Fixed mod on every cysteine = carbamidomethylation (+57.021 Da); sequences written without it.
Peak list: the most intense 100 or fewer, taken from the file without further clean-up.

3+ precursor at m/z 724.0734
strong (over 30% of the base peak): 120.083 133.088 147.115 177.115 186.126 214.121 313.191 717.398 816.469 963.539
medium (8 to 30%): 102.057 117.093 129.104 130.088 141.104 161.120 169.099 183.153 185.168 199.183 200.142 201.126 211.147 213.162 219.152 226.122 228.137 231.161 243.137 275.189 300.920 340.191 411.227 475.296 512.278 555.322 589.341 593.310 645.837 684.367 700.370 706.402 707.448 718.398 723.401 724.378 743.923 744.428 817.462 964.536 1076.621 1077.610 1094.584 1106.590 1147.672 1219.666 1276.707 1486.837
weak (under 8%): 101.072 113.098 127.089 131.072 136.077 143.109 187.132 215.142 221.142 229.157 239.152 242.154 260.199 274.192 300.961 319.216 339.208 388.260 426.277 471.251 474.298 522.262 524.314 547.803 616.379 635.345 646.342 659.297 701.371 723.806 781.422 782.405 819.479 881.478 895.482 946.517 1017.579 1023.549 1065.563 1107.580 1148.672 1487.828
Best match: NVVIEEPLEALFVQNSQIK
Probability correct: 0.99
Not ruled out: nothing close
Mods: none | Monoisotopic mass: 2169.1681 Da | Error: +13.9 ppm | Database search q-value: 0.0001 | Protein: Fe-S cluster assembly protein SufD (sufD, A0AAW9JWN3) | Location: 156-174 | Taxon: Carnobacterium maltaromaticum | Precursor neutral mass: 2169.198 Da | Stretches of unproven order: N1-V2
Ions assigned: 101.072 (immonium Q) | 102.057 (immonium E) | 120.083 (immonium F) | 129.104 (y_1-H2O) | 130.088 (y_1-NH3) | 147.115 (y_1) | 183.153 (int. PL-CO) | 185.168 (int. VI-CO) | 186.126 (a_2) | 187.132 (a_2+i) | 200.142 (int. VQ-CO) | 211.147 (int. PL) | 213.162 (int. VI) | 214.121 (b_2) | 215.142 (int. IE-CO) | 228.137 (int. VQ) | 242.154 (int. QI) | 243.137 (int. IE) | 260.199 (y_2) | 313.191 (b_3) | 340.191 (int. EPL) | 388.260 (y_3) | 411.227 (int. PLEA) | 426.277 (b_4) | 471.251 (int. VIEE) | 475.296 (y_4) | 524.314 (int. PLEAL) | 555.322 (b_5) | 589.341 (y_5) | 684.367 (b_6) | 700.370 (y_6-NH3) | 701.371 (y_6-NH3+i) | 717.398 (y_6) | 718.398 (y_6+i) | 743.923 (y_13^2) | 744.428 (y_13^2+i) | 781.422 (b_7) | 816.469 (y_7) | 946.517 (y_8-NH3) | 963.539 (y_8) | 964.536 (y_8+i) | 1023.549 (b_9) | 1076.621 (y_9) | 1094.584 (b_10) | 1147.672 (y_10) | 1148.672 (y_10+i) | 1276.707 (y_11) | 1486.837 (y_13) | 1487.828 (y_13+i)

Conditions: Sample details: material: bacterial cells; medium: meat simulation medium; time: exponential growth phase. Cleaved with trypsin. Fragment spectra were generated by HCD and measured on Q Exactive HF-X.